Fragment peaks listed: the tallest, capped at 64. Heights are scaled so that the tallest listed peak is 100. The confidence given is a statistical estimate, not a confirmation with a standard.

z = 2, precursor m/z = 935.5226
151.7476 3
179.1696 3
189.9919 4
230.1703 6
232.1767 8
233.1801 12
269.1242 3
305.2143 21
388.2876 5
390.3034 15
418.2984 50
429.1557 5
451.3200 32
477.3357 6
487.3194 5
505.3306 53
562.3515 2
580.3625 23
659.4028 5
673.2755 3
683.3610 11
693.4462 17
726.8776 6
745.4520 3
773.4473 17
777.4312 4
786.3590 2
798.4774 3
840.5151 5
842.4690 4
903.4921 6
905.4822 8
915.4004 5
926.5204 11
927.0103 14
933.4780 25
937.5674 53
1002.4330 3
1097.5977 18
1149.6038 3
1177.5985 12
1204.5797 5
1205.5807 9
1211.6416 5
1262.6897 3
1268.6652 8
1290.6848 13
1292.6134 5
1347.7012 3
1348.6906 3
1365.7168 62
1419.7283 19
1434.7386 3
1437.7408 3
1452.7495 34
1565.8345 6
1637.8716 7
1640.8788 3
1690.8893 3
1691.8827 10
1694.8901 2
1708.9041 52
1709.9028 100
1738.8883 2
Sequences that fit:
* (tmtpro)-LSPGNC(cam)PFLEK(tmtpro) (99%)
Modifications: a TMTpro tag on the N-terminus, carbamidomethylation on C6 and a TMTpro tag on K11
Elemental formula: C72[13C]14H138N16[15N]4O23S
Calculated mass: 1869.0316 Da
Error: -0.5 ppm
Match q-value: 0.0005
Neutral mass: 1869.031 Da
Fragment assignments:
151.7476 3 ?
179.1696 3 ?
189.9919 4 ?
230.1703 6 ?
232.1767 8 ?
233.1801 12 ?
269.1242 3 int PGN
305.2143 21 cleaved tag
388.2876 5 ?
390.3034 15 a1
418.2984 50 b1
429.1557 5 int PGNC(cam)
451.3200 32 y1
477.3357 6 a2
487.3194 5 b2-H2O
505.3306 53 b2
562.3515 2 y2-H2O
580.3625 23 y2
659.4028 5 b4
673.2755 3 int PGNC(cam)PF
683.3610 11 y9 2+
693.4462 17 y3
726.8776 6 y10 2+
745.4520 3 a5
773.4473 17 b5
777.4312 4 ?
786.3590 2 ?
798.4774 3 ?
840.5151 5 y4
842.4690 4 ?
903.4921 6 ?
905.4822 8 a6
915.4004 5 ?
926.5204 11 precursor-H2O 2+
927.0103 14 precursor-NH3 2+
933.4780 25 b6
937.5674 53 y5
1002.4330 3 ?
1097.5977 18 y6
1149.6038 3 a8
1177.5985 12 b8
1204.5797 5 ?
1205.5807 9 ?
1211.6416 5 y7
1262.6897 3 a9
1268.6652 8 y8
1290.6848 13 b9
1292.6134 5 ?
1347.7012 3 y9-H2O
1348.6906 3 y9-NH3
1365.7168 62 y9
1419.7283 19 b10
1434.7386 3 y10-H2O
1437.7408 3 ?
1452.7495 34 y10
1565.8345 6 ?
1637.8716 7 ?
1640.8788 3 ?
1690.8893 3 ?
1691.8827 10 ?
1694.8901 2 ?
1708.9041 52 ?
1709.9028 100 ?
1738.8883 2 ?

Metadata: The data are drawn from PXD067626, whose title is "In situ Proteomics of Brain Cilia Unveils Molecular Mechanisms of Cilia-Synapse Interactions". The sample was obtained from Mus musculus. Experimental condition: extract: streptavidin-enriched biotinylated proteins; fraction: fraction 9. The proteins were cleaved with trypsin. Ion dissociation was performed by HCD.